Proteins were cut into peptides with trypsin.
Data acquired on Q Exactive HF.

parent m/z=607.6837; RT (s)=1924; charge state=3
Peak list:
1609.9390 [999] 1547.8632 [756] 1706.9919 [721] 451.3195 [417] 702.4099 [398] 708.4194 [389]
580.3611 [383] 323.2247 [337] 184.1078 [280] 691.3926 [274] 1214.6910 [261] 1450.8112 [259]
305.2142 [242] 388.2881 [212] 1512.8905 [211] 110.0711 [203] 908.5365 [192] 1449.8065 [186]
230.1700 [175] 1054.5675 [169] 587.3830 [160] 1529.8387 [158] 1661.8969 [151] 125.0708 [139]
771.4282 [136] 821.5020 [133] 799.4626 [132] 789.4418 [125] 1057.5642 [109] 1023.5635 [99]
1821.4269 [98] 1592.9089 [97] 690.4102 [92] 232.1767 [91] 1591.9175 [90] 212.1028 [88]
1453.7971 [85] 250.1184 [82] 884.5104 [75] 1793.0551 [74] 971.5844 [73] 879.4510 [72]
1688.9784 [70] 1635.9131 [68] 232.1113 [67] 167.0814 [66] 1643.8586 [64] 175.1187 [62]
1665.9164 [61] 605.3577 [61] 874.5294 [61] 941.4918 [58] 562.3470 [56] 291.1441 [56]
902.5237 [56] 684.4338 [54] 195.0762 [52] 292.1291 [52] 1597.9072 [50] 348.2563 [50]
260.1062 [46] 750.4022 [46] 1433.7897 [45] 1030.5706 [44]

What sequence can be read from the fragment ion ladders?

The neutral mass of the precursor (m/z 607.6837, 3+) is 1820.029 Da.

y series, read from the C-terminus, beginning at water plus a proton (19.018):
y1 451.3195: +432.3017 = K(+304.21)
y2 580.3611: +129.0416 = E
y3 708.4194: +128.0583 = Q
y4 821.5020: +113.0826 = L/I
y5 908.5365: +87.0345 = S
y6 1023.5635: +115.0270 = D
y8 1512.8905: +489.3270 = possibly G + K(+304.21)
y9 1609.9390: +97.0485 = P
y10 1706.9919: +97.0529 = P
Remainder from the last y ion to MH+: 114.04 = N

From these steps alone: NPP{489.3270}DSLQEK[TMTpro]. L stands for leucine or isoleucine, which have the same mass.

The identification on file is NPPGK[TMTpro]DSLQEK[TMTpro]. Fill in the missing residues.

489.3270 = GK[TMTpro] (calculated 489.324)
Its calculated mass is 1820.029 Da, and the precursor gives 1820.029.

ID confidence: 99%
Matched peaks:
- a2, 184.1078
- b2-17, 195.0762
- b2, 212.1028
- b3-18, 291.1441
- b3-17, 292.1291
- cleaved tag, 305.2142
- y1, 451.3195
- y2-18, 562.3470
- y2, 580.3611
- int PGK[TMTpro], 587.3830
- int GK[TMTpro]D, 605.3577
- int PPGK[TMTpro], 684.4338
- y3-18, 690.4102
- y3-17, 691.3926
- int PGK[TMTpro]D, 702.4099
- y3, 708.4194
- int PGK[TMTpro]DS, 789.4418
- int PPGK[TMTpro]D, 799.4626
- y4, 821.5020
- int PGK[TMTpro]DSL, 902.5237
- y5, 908.5365
- y6, 1023.5635
- y8, 1512.8905
- y9-18, 1591.9175
- y9-17, 1592.9089
- y9, 1609.9390
- y10-18, 1688.9784
- y10, 1706.9919